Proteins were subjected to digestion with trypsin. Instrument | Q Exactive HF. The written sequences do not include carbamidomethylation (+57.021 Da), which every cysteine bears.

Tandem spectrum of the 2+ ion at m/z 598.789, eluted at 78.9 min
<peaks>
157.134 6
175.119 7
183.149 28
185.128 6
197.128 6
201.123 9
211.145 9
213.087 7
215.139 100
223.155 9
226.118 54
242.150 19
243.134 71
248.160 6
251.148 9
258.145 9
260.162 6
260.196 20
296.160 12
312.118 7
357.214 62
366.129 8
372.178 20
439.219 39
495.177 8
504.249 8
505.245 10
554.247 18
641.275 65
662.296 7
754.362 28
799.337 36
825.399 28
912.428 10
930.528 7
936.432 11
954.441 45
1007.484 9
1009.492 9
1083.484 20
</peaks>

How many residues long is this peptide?
Number of residues: 10.

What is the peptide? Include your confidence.
IEEAISDYEK
Confidence: confident
Lower-ranked matches: n/a

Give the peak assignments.
439.219 y(3)
554.247 y(4)
641.275 y(5)
754.362 y(6)
825.399 y(7)
954.441 y(8)
1083.484 y(9)
243.134 b(2)
372.178 b(3)
258.145 y(2)-H2O
936.432 y(8)-H2O
215.139 a(2)
157.134 int AI-CO
185.128 int AI
201.123 int IS
366.129 int SDY

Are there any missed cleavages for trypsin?
None present.